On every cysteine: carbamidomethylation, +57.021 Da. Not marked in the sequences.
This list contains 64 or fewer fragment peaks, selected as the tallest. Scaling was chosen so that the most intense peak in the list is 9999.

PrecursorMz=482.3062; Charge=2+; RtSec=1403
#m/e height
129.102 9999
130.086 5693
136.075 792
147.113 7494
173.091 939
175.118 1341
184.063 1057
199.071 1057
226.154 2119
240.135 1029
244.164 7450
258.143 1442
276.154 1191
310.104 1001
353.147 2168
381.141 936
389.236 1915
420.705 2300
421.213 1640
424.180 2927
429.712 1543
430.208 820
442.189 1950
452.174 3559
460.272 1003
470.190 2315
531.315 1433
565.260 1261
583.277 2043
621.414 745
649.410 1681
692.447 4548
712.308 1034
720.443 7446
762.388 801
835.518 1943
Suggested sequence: KPRPVAAPK (0.99)
Formula: C44H78N14O10
Calculated monoisotopic mass: 962.6025 Da
Precursor error: -4.9 ppm
Share of listed intensity explained: 51%
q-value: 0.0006
Order not fixed by the main ion series: R3-A6
Fragment ions: 129.102 [y1-H2O] | 147.113 [y1] | 244.164 [y2] | 720.443 [b7] | 130.086 [y1-NH3] | 226.154 [b2] | 835.518 [y8] | 649.410 [b6] | 240.135 [AAP internal] | 621.414 [a6]

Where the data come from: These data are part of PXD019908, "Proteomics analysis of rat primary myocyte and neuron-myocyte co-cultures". The sample derives from Rattus norvegicus. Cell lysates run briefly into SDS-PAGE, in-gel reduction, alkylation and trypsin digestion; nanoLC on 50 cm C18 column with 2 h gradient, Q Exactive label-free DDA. Protease used: trypsin. Data were collected on Q Exactive.